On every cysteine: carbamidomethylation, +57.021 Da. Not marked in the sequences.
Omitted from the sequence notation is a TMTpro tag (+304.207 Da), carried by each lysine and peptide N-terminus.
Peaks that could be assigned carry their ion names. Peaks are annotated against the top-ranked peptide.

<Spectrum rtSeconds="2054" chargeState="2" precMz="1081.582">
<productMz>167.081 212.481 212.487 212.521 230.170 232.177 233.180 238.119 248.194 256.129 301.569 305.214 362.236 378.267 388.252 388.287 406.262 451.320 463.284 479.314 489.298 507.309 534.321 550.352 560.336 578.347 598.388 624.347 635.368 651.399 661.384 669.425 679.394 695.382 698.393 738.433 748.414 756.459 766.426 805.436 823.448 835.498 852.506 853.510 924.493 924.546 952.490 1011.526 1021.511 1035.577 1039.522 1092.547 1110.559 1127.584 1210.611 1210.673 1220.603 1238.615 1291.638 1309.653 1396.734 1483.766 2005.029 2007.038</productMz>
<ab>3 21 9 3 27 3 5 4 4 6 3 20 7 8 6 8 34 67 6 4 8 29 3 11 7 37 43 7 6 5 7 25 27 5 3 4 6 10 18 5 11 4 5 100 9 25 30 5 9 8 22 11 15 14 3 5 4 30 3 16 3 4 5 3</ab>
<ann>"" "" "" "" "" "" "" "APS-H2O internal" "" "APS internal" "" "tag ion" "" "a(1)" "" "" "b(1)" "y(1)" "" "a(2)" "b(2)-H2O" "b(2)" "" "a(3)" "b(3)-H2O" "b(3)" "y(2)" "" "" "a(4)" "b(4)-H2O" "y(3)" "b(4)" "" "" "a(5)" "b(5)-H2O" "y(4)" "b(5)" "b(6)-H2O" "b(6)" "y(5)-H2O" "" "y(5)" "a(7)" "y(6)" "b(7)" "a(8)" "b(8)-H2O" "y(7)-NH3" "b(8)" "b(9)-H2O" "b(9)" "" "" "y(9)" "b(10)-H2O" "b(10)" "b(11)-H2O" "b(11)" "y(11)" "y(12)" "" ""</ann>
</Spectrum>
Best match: TTATSGESAQAPSAFK, probability 99%
Modified residues: only the fixed ones
Intensity explained: 82%
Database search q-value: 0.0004
Protein match: Microtubule-associated protein 2 (Map2, P15146)
Organism: Rattus norvegicus

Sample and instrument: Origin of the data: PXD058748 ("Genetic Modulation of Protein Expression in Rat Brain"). This sample is of Rattus norvegicus origin. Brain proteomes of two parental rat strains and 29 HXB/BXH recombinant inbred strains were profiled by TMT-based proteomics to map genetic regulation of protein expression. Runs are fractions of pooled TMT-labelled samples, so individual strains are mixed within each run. The sample: material: whole brain. The proteins had been digested by trypsin. Instrument: Orbitrap Fusion (fragmentation by HCD).